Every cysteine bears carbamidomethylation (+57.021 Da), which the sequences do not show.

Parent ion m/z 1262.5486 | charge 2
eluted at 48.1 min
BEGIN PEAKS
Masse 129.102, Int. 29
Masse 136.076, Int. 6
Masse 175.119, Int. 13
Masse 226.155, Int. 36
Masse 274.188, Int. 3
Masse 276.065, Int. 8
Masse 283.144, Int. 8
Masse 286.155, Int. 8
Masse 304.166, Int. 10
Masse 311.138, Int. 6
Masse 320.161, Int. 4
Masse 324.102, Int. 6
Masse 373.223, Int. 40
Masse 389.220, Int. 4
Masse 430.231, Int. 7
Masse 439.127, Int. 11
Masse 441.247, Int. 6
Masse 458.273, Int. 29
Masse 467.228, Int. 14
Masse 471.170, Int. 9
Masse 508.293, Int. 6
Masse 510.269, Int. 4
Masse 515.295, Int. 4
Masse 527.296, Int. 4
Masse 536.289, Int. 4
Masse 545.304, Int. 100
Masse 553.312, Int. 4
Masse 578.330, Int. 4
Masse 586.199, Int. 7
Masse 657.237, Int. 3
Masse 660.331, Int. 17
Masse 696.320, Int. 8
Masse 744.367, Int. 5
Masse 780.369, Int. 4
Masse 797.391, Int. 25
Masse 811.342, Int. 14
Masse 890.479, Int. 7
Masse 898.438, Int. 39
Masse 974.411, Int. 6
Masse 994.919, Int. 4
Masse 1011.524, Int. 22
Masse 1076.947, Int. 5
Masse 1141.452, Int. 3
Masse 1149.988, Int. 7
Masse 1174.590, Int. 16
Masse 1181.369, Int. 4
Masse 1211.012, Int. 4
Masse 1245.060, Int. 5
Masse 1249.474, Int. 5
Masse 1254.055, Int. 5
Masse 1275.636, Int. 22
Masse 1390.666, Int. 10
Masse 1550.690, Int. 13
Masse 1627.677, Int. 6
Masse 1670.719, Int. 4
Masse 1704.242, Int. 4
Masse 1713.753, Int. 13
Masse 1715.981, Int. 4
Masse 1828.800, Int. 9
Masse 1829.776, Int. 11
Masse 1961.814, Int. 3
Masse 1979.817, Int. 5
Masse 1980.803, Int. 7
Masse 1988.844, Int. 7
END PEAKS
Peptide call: PKFYCDYCDTYLTHDSPSVR
Assignment confidence: very strong, 99%
Modified residues: only the fixed ones | Molecular formula: C111H158N28O36S2 | Calculated monoisotopic mass: 2523.0835 Da | Protein: U1 small nuclear ribonucleoprotein C (SNRPC, P09234) | Position in protein: 2-21 | Protein's organism: Homo sapiens | Order not fixed by the main ion series: P1-K2, P17-S18
Fragment ions:
y1: 175.119
y2: 274.188
y4: 458.273
y5: 545.304
y6: 660.331
y7: 797.391
y8: 898.438
y9: 1011.524
y10: 1174.590
y11: 1275.636
y12: 1390.666
y13: 1550.690
y14: 1713.753
y15: 1828.800
y16++: 994.919
y18++: 1149.988
b2: 226.155
b3: 373.223
b4: 536.289
b5: 696.320
b6: 811.342
b7: 974.411
b9: 1249.474
b15: 1979.817
y4-NH3: 441.247
y5-H2O: 527.296
y7-NH3: 780.369
y18-NH3++: 1141.452
a4: 508.293
p-NH3++: 1254.055
int CD: 276.065
int FY-CO: 283.144
int FY: 311.138
int YC: 324.102
int YCD: 439.127
int LTHD: 467.228
int FYC: 471.170
int FYCD: 586.199
imm(Y): 136.076

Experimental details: Species sampled: Homo sapiens. Conditions of this sample: clinical group: histologically normal; time: fetal; material: ovary; extract: basic reversed-phase peptide fractionation; method: basic reversed-phase fractionation, LTQ Orbitrap Elite; fraction: 07. The protease used was trypsin. Precursors were fragmented using HCD.